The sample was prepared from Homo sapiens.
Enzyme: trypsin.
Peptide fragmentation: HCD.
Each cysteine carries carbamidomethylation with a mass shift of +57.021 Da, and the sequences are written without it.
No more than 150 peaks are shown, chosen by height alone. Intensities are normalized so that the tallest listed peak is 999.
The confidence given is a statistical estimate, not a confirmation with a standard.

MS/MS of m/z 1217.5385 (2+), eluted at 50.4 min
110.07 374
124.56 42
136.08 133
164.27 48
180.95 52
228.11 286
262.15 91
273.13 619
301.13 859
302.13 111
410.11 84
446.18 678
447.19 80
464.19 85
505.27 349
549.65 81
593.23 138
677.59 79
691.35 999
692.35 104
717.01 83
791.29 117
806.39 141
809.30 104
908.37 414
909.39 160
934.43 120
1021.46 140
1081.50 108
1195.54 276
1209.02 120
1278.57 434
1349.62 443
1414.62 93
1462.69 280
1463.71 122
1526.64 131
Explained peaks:
  262.15 y2
  505.27 y5
  691.35 y6
  934.43 y8
  1081.50 y9
  1195.54 y10
  301.13 b2
  464.19 b3
  593.23 b4
  809.30 b6
  908.37 b7
  1021.46 b8
  1349.62 y12-CH4SO
  446.18 b3-H2O
  791.29 b6-H2O
  273.13 a2
  1209.02 p-NH3++
  110.07 Imm-H
  136.08 Imm-Y
  302.13 b2 M+1
  447.19 b3-H2O M+1
  692.35 y6 M+1
  909.39 b7 M+1
Sequence: HYYESEVLAM(ox)NFQDWATASR (0.99)
Modifications: oxidation on M10
Molecular formula: C108H152N28O35S
Monoisotopic mass: 2433.0696 Da
Precursor error: -2.9 ppm
Explained intensity: 77%
Bonds covered: 12 of 19
Protein match: Corticosteroid-binding globulin (SERPINA6, P08185)
Residues: 149-168
Taxon: Homo sapiens